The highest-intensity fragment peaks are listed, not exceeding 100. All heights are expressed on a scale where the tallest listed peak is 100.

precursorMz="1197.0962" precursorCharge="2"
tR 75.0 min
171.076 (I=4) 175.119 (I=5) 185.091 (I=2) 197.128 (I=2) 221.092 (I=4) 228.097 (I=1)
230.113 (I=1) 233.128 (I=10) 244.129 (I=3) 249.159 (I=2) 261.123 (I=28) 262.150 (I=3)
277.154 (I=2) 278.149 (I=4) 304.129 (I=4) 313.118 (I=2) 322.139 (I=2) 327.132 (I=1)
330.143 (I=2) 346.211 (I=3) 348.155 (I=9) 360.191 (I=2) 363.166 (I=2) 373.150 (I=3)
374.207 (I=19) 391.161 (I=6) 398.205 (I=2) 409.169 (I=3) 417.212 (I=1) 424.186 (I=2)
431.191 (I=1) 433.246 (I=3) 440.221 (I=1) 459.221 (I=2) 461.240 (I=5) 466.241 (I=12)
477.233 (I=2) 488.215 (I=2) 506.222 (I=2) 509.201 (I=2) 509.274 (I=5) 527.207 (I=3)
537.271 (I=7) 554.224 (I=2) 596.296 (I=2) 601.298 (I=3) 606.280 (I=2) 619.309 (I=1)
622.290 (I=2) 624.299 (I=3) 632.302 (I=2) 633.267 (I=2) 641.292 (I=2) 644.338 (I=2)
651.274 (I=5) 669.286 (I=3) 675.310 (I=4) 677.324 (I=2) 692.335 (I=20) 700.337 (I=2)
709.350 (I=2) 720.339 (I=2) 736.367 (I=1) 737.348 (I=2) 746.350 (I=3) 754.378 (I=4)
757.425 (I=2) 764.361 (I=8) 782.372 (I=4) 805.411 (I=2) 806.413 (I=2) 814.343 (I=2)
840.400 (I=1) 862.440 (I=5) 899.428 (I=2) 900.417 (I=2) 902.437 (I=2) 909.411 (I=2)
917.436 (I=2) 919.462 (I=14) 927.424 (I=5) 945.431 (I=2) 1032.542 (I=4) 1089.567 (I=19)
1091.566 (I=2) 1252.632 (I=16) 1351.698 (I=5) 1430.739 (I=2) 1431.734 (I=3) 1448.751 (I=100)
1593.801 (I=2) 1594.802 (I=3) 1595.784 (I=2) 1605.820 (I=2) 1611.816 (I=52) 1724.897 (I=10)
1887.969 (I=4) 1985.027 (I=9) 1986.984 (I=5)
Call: YGTSPYIYPVYGLGGLPEGFSR
Posterior probability: 99%
Modifications: none; Molecular formula: C114H161N25O32; Monoisotopic mass: 2392.1739 Da; Matched intensity: 82%; Bonds covered: 18 of 21; Protein: Rab GDP dissociation inhibitor (PTTT1_LOCUS21044, A0A8J9S678); Residues: 221-242; Taxon: Phaeodactylum tricornutum; Precursor neutral mass: 2392.178 Da; Residues whose order the peaks leave open: Y1-G2, P17-E18, G19-F20
Labelled peaks: 1448.751 = y14; 1611.816 = y15; 261.123 = PY internal; 692.335 = y6; 374.207 = PYI internal; 1089.567 = y11; 1252.632 = y12; 919.462 = y9; 466.241 = y4; 233.128 = PY-28 internal; 1724.897 = y16; 1985.027 = y18; 348.155 = SPY internal; 764.361 = b7-18; 537.271 = PYIY internal; 391.161 = b4-18; 461.240 = SPYI internal; 862.440 = y8; 651.274 = b6-18; 1351.698 = y13; 927.424 = b8-18; 175.119 = y1; 782.372 = b7; 304.129 = b3-18; 1032.542 = y10; 754.378 = a7; 221.092 = b2; 1887.969 = y17; 675.310 = y6-17; 1594.802 = y15-17; 669.286 = b6; 262.150 = y2; 1431.734 = y14-17; 433.246 = VYGL internal; 409.169 = b4; 249.159 = YI-28 internal; 945.431 = b8; 641.292 = a6; 488.215 = b5-18; 1593.801 = y15-18; 806.413 = y15^2; 805.411 = y7; 330.143 = SPY-18 internal; 322.139 = b3; 1430.739 = y14-18; 360.191 = YPV internal; 506.222 = b5; 197.128 = PV internal; 277.154 = YI internal; 917.436 = a8; 185.091 = SP internal; 902.437 = y9-17; 417.212 = PVYG internal; 431.191 = PEGF internal

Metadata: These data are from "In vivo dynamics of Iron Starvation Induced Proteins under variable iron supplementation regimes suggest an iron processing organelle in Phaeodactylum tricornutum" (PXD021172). Material from Phaeodactylum tricornutum was analysed. Recorded for this sample: material: cells. Protease used: trypsin. Acquisition was done on Q Exactive Plus.